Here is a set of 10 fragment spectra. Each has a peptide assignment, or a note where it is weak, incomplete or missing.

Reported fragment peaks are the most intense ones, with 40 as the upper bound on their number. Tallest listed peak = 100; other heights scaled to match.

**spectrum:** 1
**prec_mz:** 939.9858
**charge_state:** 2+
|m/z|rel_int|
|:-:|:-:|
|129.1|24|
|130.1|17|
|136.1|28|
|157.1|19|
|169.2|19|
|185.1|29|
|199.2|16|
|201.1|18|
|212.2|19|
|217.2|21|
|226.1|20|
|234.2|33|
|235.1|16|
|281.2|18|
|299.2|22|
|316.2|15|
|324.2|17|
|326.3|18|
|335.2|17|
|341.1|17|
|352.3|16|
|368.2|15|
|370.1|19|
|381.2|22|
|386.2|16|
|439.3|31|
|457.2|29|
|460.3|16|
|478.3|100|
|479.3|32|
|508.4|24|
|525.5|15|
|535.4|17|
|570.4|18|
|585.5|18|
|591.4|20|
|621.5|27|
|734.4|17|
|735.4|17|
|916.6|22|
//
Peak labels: y2 +SK 234.2, y3 +F 381.2, y4 +P 478.3, y5 +I 591.4, y8 +PVE 916.6, b2 +SP 185.1, b3 +N 299.2, b4 +S 386.2, b5 +A 457.2, b6 +I 570.4, y1-H2O 129.1, y2-NH3 217.2, y4-H2O 460.3, b3-H2O 281.2, b4-H2O 368.2, b5-H2O 439.3, a2 157.1, y4 isotope 479.3
Sequence: SPNSAILLS[Phospho]PVEIPFSK (99%)

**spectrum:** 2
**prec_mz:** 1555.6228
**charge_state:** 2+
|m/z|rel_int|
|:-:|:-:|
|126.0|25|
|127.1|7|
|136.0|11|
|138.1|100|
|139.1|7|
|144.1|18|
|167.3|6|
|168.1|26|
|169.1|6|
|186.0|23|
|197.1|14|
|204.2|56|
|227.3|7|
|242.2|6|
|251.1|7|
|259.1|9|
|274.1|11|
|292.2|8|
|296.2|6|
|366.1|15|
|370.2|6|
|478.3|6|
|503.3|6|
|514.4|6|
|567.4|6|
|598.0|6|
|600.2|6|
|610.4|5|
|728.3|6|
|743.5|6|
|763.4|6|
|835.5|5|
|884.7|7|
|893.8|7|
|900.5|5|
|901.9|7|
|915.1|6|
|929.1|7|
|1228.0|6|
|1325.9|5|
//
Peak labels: none made
Sequence: no confident match

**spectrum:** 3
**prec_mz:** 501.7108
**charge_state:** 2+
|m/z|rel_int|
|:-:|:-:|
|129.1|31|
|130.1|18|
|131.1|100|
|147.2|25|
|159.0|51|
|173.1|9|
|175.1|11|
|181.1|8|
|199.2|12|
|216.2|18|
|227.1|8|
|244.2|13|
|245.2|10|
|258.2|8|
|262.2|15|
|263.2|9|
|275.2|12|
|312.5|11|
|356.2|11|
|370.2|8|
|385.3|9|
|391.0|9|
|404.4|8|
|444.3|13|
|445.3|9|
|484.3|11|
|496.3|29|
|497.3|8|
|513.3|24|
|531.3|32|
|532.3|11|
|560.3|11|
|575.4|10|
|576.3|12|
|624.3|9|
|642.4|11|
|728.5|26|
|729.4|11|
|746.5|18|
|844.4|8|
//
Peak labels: y1 +K 147.2, y2 +D 262.2, y7 844.4, b2 +SA 159.0, y1-H2O 129.1, y2-H2O 244.2, y5-H3PO4 531.3, y7-H3PO4 746.5, b4-H2O 356.2, a2 131.1, y4-H3PO4 or b5-NH3 444.3, y5-H3PO4 isotope 532.3
Sequence: SASQSS[Phospho]LDK (50%); alternatively SASQS[Phospho]SLDK (35%); alternatively SAS[Phospho]QSSLDK (10%)

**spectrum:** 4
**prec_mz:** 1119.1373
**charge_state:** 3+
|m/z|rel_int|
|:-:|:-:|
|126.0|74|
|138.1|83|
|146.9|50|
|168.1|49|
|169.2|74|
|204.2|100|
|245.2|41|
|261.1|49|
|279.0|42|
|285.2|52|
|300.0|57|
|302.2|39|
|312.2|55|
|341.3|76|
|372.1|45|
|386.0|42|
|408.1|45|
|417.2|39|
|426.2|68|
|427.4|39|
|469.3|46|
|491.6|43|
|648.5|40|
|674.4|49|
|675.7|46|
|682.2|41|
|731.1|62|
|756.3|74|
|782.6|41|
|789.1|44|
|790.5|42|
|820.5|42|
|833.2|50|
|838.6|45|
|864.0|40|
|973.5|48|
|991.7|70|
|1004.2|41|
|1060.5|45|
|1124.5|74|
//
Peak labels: none made
Sequence: no confident match

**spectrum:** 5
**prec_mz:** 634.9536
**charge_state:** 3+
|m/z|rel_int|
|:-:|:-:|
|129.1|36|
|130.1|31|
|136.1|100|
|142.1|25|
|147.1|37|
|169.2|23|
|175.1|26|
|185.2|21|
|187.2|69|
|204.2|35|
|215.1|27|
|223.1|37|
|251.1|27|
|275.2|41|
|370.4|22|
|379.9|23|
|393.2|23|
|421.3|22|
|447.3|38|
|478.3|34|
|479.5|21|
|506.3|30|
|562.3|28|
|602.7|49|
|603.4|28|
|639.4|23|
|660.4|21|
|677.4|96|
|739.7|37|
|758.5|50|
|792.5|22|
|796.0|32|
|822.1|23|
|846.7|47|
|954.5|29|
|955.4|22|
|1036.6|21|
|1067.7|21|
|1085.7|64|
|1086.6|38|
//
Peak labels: y1 +K 147.1, y2 +G 204.2, y3 +A 275.2, y5 +GD 447.3, y6 +D 562.3, y8 +PV 758.5, y8++ 379.9, b2 +LT 215.1, y1-H2O 129.1, y16-H3PO4++ 796.0, y17-H3PO4++ 846.7, a2 187.2, y9-H3PO4++ or y13-H3PO4+++ 421.3, p-H3PO4+++ 602.7
Sequence: LTLSEGHPET[Phospho]PVDGDAGK (85%); alternatively LTLS[Phospho]EGHPETPVDGDAGK (15%)

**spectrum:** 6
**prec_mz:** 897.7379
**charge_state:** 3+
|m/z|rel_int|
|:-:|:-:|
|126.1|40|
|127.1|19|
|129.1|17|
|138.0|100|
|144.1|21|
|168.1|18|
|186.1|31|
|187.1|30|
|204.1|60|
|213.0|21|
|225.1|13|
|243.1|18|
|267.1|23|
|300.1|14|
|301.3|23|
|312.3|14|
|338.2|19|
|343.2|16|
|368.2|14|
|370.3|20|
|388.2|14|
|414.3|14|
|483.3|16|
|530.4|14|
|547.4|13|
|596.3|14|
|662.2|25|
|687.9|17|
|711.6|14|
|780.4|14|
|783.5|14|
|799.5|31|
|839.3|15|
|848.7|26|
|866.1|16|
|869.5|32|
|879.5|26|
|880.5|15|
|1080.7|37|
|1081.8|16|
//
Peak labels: none made
Sequence: no peptide assigned

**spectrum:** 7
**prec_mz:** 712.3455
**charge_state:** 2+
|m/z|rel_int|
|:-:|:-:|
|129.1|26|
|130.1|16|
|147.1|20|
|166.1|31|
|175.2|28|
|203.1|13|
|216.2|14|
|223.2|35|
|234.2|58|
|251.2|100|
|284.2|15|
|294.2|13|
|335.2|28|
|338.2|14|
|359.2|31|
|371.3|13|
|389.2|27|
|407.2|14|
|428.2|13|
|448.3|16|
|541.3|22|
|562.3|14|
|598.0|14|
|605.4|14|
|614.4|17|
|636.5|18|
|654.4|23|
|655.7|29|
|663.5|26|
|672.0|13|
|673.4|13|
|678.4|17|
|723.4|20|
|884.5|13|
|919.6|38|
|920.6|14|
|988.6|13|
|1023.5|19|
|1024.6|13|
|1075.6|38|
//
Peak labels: y1 +K 147.1, y2 +S 234.2, y3 +T 335.2, y4 +L 448.3, y6 +ST 636.5, y7 +S 723.4, y9 +PV 919.6, b2 +LH 251.2, b3 +S 338.2, y1-H2O 129.1, y2-H2O 216.2, y10-H3PO4 988.6, y11-H3PO4 1075.6, b4-H3PO4 407.2, b8-H3PO4++ 389.2, a2 223.2, a6 673.4, p-H3PO4++ 663.5, y9 isotope 920.6
Sequence: LHSS[Phospho]PVSSTLTSK (98%)

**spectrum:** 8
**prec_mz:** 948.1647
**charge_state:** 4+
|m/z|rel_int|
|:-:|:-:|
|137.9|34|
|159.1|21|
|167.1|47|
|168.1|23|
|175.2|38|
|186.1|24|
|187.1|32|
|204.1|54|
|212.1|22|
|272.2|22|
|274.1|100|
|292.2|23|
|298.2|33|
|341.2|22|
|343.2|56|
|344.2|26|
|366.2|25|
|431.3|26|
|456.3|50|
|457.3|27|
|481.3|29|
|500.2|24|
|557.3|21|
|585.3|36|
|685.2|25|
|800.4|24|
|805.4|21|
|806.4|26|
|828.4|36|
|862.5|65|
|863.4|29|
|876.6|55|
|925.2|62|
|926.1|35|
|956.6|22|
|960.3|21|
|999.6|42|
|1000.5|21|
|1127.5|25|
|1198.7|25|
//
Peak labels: none made
Sequence: none found

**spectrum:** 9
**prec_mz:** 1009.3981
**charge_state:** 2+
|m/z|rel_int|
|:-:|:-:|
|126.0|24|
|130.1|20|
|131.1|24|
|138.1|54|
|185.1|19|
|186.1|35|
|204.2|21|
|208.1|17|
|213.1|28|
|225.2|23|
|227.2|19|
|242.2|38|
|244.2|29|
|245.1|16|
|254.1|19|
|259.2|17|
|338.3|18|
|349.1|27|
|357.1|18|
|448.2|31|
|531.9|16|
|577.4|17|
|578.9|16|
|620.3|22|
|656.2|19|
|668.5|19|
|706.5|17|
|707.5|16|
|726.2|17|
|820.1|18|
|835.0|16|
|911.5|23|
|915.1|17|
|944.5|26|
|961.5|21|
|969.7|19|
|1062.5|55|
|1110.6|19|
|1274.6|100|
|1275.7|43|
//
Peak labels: y3 +SSR 349.1, y4 +V 448.2, y5 +E 577.4, y6 +E 706.5, b2 +LQ 242.2, b3 +D 357.1, y2-H2O 244.2, y9-H3PO4 961.5, y10-H3PO4 1062.5, y10-H3PO4++ 531.9, y12-H3PO4 1274.6, b2-NH3 225.2, b7-NH3 726.2
Sequence: LQDSSDPDTGS[Phospho]EEEVSSR (80%); alternatively LQDSSDPDT[Phospho]GSEEEVSSR (15%)

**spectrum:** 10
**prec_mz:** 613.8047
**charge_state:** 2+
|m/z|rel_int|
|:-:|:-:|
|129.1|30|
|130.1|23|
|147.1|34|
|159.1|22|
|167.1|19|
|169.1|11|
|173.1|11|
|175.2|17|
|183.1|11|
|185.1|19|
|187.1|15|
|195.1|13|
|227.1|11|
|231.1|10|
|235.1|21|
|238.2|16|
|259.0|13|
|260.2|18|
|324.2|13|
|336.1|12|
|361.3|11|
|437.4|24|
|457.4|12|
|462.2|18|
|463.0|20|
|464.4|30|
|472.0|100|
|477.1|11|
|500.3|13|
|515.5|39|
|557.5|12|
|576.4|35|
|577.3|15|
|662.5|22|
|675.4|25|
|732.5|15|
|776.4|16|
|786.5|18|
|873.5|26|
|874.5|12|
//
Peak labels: y1 +K 147.1, y2 +L 260.2, y3 +T 361.3, y4 +T 462.2, y5 +N 576.4, y6 +V 675.4, y7 +T 776.4, y8 +P 873.5, y8++ 437.4, b2 +VS 187.1, y1-H2O 129.1, y9-H3PO4++ 472.0, y10-H3PO4++ 515.5, b2-H2O 169.1, b3-H2O 336.1, a2 159.1, y5 isotope 577.3, y8 isotope 874.5
Sequence: VSS[Phospho]PTVNTTLK (95%)

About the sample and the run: The origin of the sample is Mus musculus. Acquisition instrument: Orbitrap Fusion Lumos. Low-resolution MS/MS; allow 0.5 m/z on fragment masses.